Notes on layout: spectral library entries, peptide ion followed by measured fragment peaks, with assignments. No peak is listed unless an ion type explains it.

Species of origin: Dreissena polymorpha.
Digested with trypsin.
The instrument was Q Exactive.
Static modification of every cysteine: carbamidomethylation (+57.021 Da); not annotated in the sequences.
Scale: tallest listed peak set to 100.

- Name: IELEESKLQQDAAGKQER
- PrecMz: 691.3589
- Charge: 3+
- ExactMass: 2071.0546
m/z (Th)|RelativeIntensity (%)|label
175.119|39.9|y1
215.139|85.8|a2
225.123|5.2|b2-H2O
241.082|4.5|EE-H2O internal
243.135|100.0|b2
259.092|6.6|EE internal
304.160|6.4|y2
356.222|3.8|b3
372.176|7.1|ELE internal
380.209|6.3|y7++
415.193|4.5|y3-NH3
432.216|14.0|y3
560.315|5.8|y4
617.337|32.7|y5
622.330|4.9|y11++
622.832|5.2|y11++ iso1
657.328|4.8|b11++
686.367|6.4|y12++
688.377|24.3|y6
729.890|21.5|y13++
730.388|24.3|y13++ iso1
759.410|35.8|y7
785.397|26.3|y14-H2O++
794.406|23.9|y14++
829.425|6.6|b7
849.920|13.5|y15-H2O++
850.425|15.9|y15-NH3++
857.402|4.9|y8-NH3
858.932|27.1|y15++
874.434|25.0|y8
915.471|43.1|y16++
970.992|11.6|y17-H2O++
979.990|17.5|y17++
1002.504|28.1|y9
1113.531|14.5|y10-NH3
1130.557|35.6|y10
1243.643|34.3|y11
ID confidence: confident

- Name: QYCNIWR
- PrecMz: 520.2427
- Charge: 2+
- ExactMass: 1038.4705
m/z (Th)|RelativeIntensity (%)|label
84.045|17.2|immonium Q-NH3
86.097|100.0|immonium L/I
87.056|2.5|immonium N
101.071|10.4|a1
112.087|8.6|immonium R-NH3
133.043|24.1|immonium C(cam)
136.075|43.8|immonium Y
158.093|8.3|y1-NH3
159.091|9.5|immonium W
175.119|48.0|y1
264.134|5.8|a2
274.118|8.6|b2-H2O
344.170|7.1|y2-NH3
361.198|19.7|y2
435.131|7.5|b3-NH3
474.282|11.4|y3
511.234|24.1|precursor-H2O++
571.294|2.7|y4-NH3
588.325|21.9|y4
731.323|2.9|y5-NH3
748.353|29.2|y5
911.413|2.4|y6
ID confidence: confident